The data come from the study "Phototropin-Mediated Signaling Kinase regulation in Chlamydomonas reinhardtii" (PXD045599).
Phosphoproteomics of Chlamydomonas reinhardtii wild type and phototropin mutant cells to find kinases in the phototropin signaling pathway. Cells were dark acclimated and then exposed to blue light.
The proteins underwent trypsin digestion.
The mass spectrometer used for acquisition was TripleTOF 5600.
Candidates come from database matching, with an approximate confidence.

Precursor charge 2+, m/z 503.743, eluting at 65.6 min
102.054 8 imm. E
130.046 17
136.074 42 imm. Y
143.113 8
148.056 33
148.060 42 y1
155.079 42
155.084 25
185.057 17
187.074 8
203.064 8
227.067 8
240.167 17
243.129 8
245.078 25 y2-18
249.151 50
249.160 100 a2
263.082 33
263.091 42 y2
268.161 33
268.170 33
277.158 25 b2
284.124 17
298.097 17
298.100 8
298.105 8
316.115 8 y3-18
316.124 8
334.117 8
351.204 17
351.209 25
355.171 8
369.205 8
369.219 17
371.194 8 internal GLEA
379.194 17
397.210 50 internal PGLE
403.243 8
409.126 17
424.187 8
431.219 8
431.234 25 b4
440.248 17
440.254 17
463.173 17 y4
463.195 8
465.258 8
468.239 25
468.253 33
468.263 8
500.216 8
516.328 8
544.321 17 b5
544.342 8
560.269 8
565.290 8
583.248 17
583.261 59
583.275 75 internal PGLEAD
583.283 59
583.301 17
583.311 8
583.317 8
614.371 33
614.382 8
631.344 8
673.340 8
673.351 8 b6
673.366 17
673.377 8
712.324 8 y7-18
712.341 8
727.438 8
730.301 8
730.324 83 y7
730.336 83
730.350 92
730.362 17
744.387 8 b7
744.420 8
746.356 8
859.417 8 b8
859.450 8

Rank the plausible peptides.
1) YIPGLEADE (98%)

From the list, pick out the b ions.
b2, b4, b5, b6, b7 and b8.